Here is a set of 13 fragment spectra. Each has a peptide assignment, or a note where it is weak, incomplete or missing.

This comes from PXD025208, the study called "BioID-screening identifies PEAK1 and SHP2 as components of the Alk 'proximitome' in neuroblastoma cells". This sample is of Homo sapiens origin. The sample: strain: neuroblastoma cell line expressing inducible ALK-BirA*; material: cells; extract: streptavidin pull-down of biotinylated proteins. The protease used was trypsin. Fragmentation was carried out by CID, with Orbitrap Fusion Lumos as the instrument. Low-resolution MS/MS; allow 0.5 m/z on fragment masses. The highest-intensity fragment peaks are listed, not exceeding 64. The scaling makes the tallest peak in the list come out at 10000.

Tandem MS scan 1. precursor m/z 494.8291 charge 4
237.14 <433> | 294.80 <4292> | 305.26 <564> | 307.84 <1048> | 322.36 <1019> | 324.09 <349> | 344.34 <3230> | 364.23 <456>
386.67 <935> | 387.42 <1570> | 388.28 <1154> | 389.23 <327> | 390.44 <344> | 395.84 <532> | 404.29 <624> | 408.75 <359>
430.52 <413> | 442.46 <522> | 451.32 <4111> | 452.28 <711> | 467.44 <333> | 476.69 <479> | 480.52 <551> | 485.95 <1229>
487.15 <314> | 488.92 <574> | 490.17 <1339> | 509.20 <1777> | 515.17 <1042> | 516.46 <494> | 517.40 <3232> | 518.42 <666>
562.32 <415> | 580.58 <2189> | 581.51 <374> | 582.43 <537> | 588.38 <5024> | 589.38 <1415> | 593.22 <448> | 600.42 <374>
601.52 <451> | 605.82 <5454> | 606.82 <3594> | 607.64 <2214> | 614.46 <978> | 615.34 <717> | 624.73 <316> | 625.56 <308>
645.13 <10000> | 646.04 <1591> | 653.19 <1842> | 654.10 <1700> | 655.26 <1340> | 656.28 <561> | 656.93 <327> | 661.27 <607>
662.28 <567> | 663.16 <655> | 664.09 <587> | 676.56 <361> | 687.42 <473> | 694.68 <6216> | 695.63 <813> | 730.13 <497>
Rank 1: [TMTpro]-VIPLK[TMTpro]EVHK[TMTpro] as its M+1 isotope, probability 99%
Labelled peaks: 451.32 = y_1; 588.38 = y_2; 294.80 = y_2²⁺; 687.42 = y_3; 344.34 = y_3²⁺; 404.29 = b_1; 517.40 = b_2; 614.46 = b_3; 580.58 = b_5²⁺; 645.13 = b_6²⁺; 694.68 = b_7²⁺; 509.20 = b_8³⁺; 490.17 = precursor-H2O⁴⁺; 452.28 = y_1+i; 518.42 = b_2+i; 589.38 = y_2+i

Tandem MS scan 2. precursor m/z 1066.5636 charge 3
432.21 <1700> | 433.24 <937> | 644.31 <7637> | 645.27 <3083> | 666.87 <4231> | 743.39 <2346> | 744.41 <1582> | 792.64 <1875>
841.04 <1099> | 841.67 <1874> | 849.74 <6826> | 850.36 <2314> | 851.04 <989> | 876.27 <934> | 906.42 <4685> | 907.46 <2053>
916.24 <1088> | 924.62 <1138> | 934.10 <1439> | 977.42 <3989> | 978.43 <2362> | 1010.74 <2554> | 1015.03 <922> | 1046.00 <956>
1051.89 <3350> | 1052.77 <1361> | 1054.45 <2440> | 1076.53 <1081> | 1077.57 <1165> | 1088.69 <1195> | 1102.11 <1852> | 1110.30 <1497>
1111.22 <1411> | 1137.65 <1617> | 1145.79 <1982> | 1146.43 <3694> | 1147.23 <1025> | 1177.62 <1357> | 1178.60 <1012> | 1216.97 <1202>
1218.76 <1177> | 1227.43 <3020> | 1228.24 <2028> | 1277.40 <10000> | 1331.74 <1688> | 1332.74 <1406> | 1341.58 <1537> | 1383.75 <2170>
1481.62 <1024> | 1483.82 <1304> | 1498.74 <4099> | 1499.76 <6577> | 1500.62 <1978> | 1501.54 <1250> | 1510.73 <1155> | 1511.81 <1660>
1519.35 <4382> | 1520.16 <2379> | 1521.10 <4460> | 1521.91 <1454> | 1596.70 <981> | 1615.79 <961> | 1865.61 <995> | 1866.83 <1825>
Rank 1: [TMTpro]-K[TMTpro]THIQDNHDGTYTVAYVPDVTGR as its M+2 isotope, probability 70% or [TMTpro]-K[TMTpro]THIQDN[Deamidated]HDGTYTVAYVPDVTGR as its M+1 isotope, probability 15% or [TMTpro]-K[TMTpro]THIQ[Deamidated]DNHDGTYTVAYVPDVTGR as its M+1 isotope, probability 15%
Deamidation and a 13C precursor both add about 1 Da.
Labelled peaks (first sequence): 432.21 = y_4; 644.31 = y_6; 743.39 = y_7; 906.42 = y_8; 977.42 = y_9; 1076.53 = y_10; 1177.62 = y_11; 1498.74 = y_14; 876.27 = y_16²⁺; 1054.45 = y_19²⁺; 1088.69 = b_4; 1331.74 = b_6; 666.87 = b_6²⁺; 849.74 = b_9²⁺; 1110.30 = b_14²⁺; 1145.79 = b_15²⁺; 1227.43 = b_16²⁺; 1596.70 = y_15-NH3; 645.27 = y_6+i; 907.46 = y_8+i; 978.43 = y_9+i; 1178.60 = y_11+i; 1332.74 = b_6+i

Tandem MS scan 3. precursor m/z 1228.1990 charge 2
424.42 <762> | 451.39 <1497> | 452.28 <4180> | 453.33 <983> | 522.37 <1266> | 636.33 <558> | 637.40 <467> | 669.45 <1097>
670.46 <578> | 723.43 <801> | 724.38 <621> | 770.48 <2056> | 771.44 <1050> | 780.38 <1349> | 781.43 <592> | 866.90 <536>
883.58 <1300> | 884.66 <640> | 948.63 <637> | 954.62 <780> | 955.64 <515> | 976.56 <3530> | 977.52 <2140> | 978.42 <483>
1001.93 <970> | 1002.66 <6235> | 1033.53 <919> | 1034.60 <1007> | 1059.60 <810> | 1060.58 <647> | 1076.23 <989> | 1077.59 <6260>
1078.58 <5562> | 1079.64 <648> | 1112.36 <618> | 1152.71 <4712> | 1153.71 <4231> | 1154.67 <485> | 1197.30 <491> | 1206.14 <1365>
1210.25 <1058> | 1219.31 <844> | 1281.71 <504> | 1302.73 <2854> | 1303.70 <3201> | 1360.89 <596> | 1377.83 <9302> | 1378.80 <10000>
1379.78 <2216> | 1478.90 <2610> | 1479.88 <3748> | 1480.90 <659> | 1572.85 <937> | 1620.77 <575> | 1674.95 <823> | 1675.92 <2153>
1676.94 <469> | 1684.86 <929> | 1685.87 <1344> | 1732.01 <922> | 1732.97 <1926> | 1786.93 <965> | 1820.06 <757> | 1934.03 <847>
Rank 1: [TMTpro]-FPSSGPVTPQ[Deamidated]PTALTFAK[TMTpro], probability 85% or [TMTpro]-FPSSGPVTPQPTALTFAK[TMTpro] as its M+1 isotope, probability 5%
Deamidation and a 13C precursor both add about 1 Da.
Labelled peaks (first sequence): 451.39 = y_1; 522.37 = y_2; 669.45 = y_3; 770.48 = y_4; 883.58 = y_5; 954.62 = y_6; 1152.71 = y_8; 1281.71 = y_9; 1378.80 = y_10; 1479.88 = y_11; 1675.92 = y_13; 1732.97 = y_14; 866.90 = y_14²⁺; 1820.06 = y_15; 1002.66 = y_17²⁺; 452.28 = b_1; 636.33 = b_3; 723.43 = b_4; 780.38 = b_5; 976.56 = b_7; 1077.59 = b_8; 1303.70 = b_10; 1572.85 = b_13; 1685.87 = b_14; 1786.93 = b_15; 1934.03 = b_16; 1360.89 = y_10-H2O; 1059.60 = b_8-H2O; 424.42 = a_1; 948.63 = a_7; 1219.31 = precursor-H2O²⁺; 453.33 = b_1+i; 670.46 = y_3+i; 771.44 = y_4+i; 781.43 = b_5+i; 884.66 = y_5+i; 955.64 = y_6+i; 977.52 = b_7+i; 1153.71 = y_8+i; 1379.78 = y_10+i; 1480.90 = y_11+i; 1676.94 = y_13+i

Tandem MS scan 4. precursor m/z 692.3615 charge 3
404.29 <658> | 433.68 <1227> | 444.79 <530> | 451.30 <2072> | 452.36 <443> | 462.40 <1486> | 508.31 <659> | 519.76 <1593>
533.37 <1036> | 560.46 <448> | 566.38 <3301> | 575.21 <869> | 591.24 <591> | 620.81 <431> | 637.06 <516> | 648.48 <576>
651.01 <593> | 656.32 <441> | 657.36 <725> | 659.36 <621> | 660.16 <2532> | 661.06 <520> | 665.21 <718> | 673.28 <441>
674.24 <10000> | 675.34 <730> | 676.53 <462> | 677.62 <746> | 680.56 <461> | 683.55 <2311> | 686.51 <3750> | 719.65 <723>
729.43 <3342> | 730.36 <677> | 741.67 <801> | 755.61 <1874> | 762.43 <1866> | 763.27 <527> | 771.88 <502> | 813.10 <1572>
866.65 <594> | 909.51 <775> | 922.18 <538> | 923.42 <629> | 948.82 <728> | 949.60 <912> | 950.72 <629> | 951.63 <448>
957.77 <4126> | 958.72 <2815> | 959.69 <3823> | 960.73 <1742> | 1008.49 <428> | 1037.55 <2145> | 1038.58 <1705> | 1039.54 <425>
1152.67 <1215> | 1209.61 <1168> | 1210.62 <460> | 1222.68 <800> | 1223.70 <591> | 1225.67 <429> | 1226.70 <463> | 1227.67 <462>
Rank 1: [TMTpro]-VETQFQN[Deamidated]GHYDK[TMTpro], probability 98%
Labelled peaks: 451.30 = y_1; 566.38 = y_2; 729.43 = y_3; 433.68 = y_4²⁺; 923.42 = y_5; 462.40 = y_5²⁺; 657.36 = y_8²⁺; 771.88 = y_10²⁺; 404.29 = b_1; 533.37 = b_2; 762.43 = b_4; 909.51 = b_5; 1037.55 = b_6; 1152.67 = b_7; 1209.61 = b_8; 674.24 = b_9²⁺; 755.61 = b_10²⁺; 813.10 = b_11²⁺; 519.76 = y_6²⁺ or b_6²⁺; 686.51 = precursor-H2O³⁺; 452.36 = y_1+i; 730.36 = y_3+i; 763.27 = b_4+i; 1210.62 = b_8+i

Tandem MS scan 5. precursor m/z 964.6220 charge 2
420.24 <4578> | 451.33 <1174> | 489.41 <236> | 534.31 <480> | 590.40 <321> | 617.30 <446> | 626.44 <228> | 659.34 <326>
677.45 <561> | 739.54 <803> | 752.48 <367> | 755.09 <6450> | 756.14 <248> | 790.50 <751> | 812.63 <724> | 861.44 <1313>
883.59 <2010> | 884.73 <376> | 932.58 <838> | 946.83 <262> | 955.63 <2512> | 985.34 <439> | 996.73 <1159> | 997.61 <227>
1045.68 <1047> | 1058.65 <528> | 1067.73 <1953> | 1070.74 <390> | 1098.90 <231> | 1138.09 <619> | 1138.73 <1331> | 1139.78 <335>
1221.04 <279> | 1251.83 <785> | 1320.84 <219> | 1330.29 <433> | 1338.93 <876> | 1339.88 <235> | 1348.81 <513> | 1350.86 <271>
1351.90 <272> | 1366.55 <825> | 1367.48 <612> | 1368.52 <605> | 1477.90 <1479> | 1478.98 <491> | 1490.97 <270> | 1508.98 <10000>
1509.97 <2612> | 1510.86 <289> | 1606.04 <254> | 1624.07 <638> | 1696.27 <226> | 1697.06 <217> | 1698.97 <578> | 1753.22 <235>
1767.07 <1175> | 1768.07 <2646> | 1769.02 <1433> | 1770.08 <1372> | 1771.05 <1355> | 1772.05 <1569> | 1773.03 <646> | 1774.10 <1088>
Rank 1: [TMTpro]-N[Deamidated]GLSLAALK[TMTpro]K[TMTpro], probability 99%
Labelled peaks: 451.33 = y_1; 883.59 = y_2; 996.73 = y_3; 1067.73 = y_4; 1138.73 = y_5; 1251.83 = y_6; 626.44 = y_6²⁺; 1338.93 = y_7; 1508.98 = y_9; 755.09 = y_9²⁺; 420.24 = b_1; 590.40 = b_3; 677.45 = b_4; 790.50 = b_5; 861.44 = b_6; 932.58 = b_7; 1045.68 = b_8; 1477.90 = b_9; 739.54 = b_9²⁺; 1320.84 = y_7-H2O; 1490.97 = y_9-H2O; 659.34 = b_4-H2O; 955.63 = precursor-H2O²⁺; 884.73 = y_2+i; 997.61 = y_3+i; 1139.78 = y_5+i; 1339.88 = y_7+i; 1478.98 = b_9+i; 1509.97 = y_9+i

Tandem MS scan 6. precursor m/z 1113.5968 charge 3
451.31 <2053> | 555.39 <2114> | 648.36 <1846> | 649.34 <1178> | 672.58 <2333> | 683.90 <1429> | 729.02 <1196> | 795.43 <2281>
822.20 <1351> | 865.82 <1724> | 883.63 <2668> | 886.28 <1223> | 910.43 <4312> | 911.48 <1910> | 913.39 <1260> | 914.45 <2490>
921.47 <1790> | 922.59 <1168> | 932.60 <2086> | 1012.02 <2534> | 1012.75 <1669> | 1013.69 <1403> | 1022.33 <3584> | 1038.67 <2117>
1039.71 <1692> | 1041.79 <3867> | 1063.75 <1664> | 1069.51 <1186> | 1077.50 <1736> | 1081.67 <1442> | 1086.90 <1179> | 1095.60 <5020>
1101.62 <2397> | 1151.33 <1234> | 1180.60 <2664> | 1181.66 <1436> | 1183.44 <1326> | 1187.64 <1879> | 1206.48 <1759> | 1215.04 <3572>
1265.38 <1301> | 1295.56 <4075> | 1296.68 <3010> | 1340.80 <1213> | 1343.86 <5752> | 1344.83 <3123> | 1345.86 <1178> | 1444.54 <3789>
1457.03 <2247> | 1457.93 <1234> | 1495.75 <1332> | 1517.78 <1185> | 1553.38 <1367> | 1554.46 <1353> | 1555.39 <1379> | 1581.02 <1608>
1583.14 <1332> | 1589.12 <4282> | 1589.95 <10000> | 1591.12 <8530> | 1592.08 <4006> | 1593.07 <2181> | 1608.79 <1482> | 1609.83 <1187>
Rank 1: [TMTpro]-SQQFDQAADAELSWITETEK[TMTpro]K[TMTpro] as its M+1 isotope, probability 99%
Labelled peaks: 451.31 = y_1; 883.63 = y_2; 1012.75 = y_3; 1343.86 = y_6; 672.58 = y_6²⁺; 1457.03 = y_7; 729.02 = y_7²⁺; 822.20 = y_8²⁺; 1022.33 = y_12²⁺; 1215.04 = y_16²⁺; 648.36 = b_3; 795.43 = b_4; 910.43 = b_5; 1038.67 = b_6; 1180.60 = b_8; 1295.56 = b_9; 683.90 = b_10²⁺; 1495.75 = b_11; 1608.79 = b_12; 1444.54 = b_20²⁺; 932.60 = b_14-H2O²⁺; 911.48 = b_5+i; 1039.71 = b_6+i; 1181.66 = b_8+i; 1296.68 = b_9+i; 1344.83 = y_6+i; 1457.93 = y_7+i; 1609.83 = b_12+i

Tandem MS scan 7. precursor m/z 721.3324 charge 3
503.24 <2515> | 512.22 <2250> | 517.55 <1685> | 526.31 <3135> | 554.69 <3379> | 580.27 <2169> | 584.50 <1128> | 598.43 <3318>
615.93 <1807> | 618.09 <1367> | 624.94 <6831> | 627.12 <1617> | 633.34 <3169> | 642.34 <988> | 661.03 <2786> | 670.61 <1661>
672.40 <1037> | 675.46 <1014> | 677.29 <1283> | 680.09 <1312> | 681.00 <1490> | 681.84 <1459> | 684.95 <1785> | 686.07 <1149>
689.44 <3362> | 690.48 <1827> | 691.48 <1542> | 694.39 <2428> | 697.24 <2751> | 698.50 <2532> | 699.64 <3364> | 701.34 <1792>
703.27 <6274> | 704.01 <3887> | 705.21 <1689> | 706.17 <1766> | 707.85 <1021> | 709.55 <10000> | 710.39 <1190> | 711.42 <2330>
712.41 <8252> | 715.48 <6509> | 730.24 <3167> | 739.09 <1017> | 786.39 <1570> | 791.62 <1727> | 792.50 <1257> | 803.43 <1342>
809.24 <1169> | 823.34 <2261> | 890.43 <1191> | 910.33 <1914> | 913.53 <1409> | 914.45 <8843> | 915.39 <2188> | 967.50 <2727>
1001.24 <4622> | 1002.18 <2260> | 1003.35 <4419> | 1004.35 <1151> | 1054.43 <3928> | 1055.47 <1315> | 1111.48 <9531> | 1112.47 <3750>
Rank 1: [TMTpro]-SSSYGQHGSGSGWSSSSGR, probability 99%
Labelled peaks: 580.27 = y_6; 823.34 = y_8; 910.33 = y_9; 967.50 = y_10; 1054.43 = y_11; 1111.48 = y_12; 624.94 = y_13²⁺; 786.39 = b_5; 914.45 = b_6; 526.31 = b_7²⁺; 554.69 = b_8²⁺; 598.43 = b_9²⁺; 627.12 = b_10²⁺; 670.61 = b_11²⁺; 711.42 = b_4-H2O; 715.48 = precursor-H2O³⁺; 915.39 = b_6+i; 1055.47 = y_11+i; 1112.47 = y_12+i

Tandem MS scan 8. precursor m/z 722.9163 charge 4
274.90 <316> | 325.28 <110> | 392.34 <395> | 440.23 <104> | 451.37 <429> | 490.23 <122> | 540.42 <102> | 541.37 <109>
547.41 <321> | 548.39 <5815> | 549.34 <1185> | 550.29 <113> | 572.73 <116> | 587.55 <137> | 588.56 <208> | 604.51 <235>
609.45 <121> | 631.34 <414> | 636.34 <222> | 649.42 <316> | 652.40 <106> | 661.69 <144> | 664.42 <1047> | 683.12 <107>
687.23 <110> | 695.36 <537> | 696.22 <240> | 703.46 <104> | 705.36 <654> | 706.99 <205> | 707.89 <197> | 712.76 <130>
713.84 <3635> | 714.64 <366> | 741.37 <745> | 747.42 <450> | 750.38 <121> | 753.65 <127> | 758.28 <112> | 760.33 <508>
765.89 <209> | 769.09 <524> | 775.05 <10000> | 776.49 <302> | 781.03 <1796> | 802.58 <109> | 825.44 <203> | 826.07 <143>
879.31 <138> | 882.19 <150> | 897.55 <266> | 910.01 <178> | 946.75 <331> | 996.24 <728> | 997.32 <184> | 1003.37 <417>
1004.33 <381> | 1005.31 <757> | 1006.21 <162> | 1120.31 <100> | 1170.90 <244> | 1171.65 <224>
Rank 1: [TMTpro]-WIPGAADDSK[TMTpro]LEVFTTPK[TMTpro] as its M+1 isotope, probability 99%
Labelled peaks: 451.37 = y_1; 548.39 = y_2; 274.90 = y_2²⁺; 649.42 = y_3; 897.55 = y_5; 604.51 = b_2; 825.44 = b_10²⁺; 946.75 = b_12²⁺; 996.24 = b_13²⁺; 1170.90 = b_16²⁺; 631.34 = y_3-H2O; 549.34 = y_2+i

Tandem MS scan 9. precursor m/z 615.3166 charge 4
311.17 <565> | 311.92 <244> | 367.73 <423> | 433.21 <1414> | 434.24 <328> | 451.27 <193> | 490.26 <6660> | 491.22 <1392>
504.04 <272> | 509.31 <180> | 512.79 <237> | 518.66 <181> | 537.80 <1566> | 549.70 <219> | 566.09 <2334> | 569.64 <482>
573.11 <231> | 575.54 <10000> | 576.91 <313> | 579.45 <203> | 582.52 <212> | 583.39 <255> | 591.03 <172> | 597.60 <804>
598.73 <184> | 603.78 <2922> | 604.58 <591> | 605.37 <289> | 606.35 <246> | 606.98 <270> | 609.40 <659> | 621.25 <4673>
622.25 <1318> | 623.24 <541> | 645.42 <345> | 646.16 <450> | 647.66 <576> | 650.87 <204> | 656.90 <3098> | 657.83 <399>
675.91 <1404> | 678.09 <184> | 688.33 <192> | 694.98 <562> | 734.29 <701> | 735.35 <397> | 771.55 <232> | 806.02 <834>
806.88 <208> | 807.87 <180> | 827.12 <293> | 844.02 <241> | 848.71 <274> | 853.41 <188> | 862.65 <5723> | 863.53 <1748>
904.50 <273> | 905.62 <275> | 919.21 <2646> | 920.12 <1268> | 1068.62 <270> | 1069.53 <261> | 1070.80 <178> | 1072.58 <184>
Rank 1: [TMTpro]-ELMTHHVHTYGLIMGGSNR as its M+1 isotope, probability 99%
Labelled peaks: 433.21 = y_4; 490.26 = y_5; 621.25 = y_6; 734.29 = y_7; 904.50 = y_9; 771.55 = y_14²⁺; 806.02 = b_11²⁺; 537.80 = b_11³⁺; 862.65 = b_12²⁺; 575.54 = b_12³⁺; 919.21 = b_13²⁺; 656.90 = b_14³⁺; 675.91 = b_15³⁺; 491.22 = y_5+i; 622.25 = y_6+i; 735.35 = y_7+i

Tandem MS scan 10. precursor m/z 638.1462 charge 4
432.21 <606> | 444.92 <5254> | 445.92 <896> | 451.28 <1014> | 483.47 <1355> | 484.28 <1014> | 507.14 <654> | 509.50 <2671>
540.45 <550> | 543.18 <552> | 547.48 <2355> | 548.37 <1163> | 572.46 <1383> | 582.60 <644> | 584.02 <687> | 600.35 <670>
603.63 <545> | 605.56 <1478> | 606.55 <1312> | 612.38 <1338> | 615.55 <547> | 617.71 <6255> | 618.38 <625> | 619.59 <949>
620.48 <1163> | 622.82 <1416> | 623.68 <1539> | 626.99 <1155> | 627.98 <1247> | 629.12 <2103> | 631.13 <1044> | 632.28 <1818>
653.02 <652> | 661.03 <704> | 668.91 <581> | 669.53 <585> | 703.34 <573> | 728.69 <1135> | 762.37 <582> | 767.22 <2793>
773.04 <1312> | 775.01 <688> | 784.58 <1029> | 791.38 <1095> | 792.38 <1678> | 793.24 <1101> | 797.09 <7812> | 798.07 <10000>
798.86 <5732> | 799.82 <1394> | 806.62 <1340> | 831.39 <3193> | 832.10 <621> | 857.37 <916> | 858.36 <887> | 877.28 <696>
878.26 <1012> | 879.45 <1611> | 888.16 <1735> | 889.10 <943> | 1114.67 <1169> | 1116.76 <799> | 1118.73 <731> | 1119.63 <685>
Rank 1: no confident match

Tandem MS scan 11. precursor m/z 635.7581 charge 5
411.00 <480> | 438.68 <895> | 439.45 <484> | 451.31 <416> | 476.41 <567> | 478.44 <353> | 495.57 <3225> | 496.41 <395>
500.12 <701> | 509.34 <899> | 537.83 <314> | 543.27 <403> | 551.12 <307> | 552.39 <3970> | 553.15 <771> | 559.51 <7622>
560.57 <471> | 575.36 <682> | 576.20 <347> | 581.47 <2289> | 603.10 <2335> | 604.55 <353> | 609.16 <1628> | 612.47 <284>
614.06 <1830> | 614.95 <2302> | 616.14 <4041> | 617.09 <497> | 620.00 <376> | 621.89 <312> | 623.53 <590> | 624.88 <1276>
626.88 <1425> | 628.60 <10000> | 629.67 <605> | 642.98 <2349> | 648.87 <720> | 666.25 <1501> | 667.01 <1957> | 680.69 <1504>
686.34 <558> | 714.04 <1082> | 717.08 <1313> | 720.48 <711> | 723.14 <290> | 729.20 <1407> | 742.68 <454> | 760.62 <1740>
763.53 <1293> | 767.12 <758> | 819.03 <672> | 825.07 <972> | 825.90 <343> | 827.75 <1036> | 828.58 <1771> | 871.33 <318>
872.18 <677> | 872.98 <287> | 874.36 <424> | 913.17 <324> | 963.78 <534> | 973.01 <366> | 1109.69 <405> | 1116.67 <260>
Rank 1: [TMTpro]-NLEHLTHGGYVESTTLQIRPATK[TMTpro] as its M+1 isotope, probability 98%
Labelled peaks: 451.31 = y_1; 552.39 = y_2; 623.53 = y_3; 720.48 = y_4; 495.57 = y_6²⁺; 559.51 = y_7²⁺; 616.14 = y_8²⁺; 717.08 = y_10²⁺; 760.62 = y_11²⁺; 825.07 = y_12²⁺; 714.04 = b_10²⁺; 763.53 = b_11²⁺; 509.34 = b_11³⁺; 827.75 = b_12²⁺; 581.47 = b_13³⁺; 729.20 = b_17³⁺

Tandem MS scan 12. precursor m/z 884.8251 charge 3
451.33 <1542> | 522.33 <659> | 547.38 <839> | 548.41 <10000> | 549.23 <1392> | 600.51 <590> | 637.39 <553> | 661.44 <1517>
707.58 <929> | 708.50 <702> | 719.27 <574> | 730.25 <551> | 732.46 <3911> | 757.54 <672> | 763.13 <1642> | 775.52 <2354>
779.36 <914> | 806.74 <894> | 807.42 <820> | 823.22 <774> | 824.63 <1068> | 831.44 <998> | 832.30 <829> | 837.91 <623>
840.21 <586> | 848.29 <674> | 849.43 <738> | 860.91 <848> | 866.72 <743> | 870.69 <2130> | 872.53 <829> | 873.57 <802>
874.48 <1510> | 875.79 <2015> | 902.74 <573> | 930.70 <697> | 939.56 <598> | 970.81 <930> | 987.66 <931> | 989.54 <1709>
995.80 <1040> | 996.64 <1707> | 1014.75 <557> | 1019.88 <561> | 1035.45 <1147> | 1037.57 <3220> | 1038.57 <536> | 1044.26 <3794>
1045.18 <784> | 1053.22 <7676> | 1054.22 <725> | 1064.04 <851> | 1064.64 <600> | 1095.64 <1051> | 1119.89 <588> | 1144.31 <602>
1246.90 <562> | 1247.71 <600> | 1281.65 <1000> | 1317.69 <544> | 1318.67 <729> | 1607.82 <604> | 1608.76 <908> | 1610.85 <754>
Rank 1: FSMPSLK[TMTpro]GEGPEVDVNLPK[TMTpro], probability 99%
Labelled peaks: 451.33 = y_1; 548.41 = y_2; 661.44 = y_3; 775.52 = y_4; 874.48 = y_5; 989.54 = y_6; 779.36 = y_12²⁺; 995.80 = y_13²⁺; 1144.31 = y_16²⁺; 763.13 = y_16³⁺; 806.74 = y_17³⁺; 1281.65 = b_9; 939.56 = b_15²⁺; 996.64 = b_16²⁺; 1053.22 = b_17²⁺; 987.66 = b_16-H2O²⁺; 1044.26 = b_17-H2O²⁺; 1095.64 = b_7 or y_15²⁺; 549.23 = y_2+i

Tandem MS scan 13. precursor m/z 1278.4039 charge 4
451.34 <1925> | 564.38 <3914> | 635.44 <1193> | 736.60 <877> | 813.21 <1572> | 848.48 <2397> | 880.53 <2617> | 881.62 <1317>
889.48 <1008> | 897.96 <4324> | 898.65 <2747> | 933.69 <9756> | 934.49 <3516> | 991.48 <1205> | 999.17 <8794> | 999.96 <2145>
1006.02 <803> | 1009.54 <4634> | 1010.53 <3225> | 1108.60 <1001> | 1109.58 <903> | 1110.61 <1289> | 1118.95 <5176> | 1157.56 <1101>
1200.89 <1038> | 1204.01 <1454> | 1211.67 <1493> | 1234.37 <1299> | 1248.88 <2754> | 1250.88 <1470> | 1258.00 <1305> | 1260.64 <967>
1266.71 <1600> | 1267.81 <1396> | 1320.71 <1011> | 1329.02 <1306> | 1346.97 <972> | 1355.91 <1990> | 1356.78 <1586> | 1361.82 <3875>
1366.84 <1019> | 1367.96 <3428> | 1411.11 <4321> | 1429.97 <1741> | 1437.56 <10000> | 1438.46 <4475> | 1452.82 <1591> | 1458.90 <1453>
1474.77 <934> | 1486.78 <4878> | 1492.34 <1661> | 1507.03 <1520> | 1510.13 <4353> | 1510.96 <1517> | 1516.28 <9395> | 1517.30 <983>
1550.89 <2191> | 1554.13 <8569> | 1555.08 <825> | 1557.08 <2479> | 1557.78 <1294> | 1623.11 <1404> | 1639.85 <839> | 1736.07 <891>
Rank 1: [TMTpro]-K[TMTpro]SNH[Oxidation]QEFEAVAMPESLESAYPEGSQVGSEVGTVEGSTALK[TMTpro] as its M+2 isotope, probability 85%
Labelled peaks: 451.34 = y_1; 564.38 = y_2; 635.44 = y_3; 736.60 = y_4; 880.53 = y_6; 1009.54 = y_7; 1108.60 = y_8; 1266.71 = y_10; 1118.95 = y_20²⁺; 1557.08 = y_28²⁺; 813.21 = b_8²⁺; 848.48 = b_9²⁺; 897.96 = b_10²⁺; 999.17 = b_12²⁺; 1355.91 = b_19²⁺; 1437.56 = b_20²⁺; 1736.07 = b_26²⁺; 1492.34 = b_37³⁺; 933.69 = b_11²⁺ or y_16²⁺; 1248.88 = b_29³⁺ or y_10-H2O; 881.62 = y_6+i; 1010.53 = y_7+i; 1267.81 = y_10+i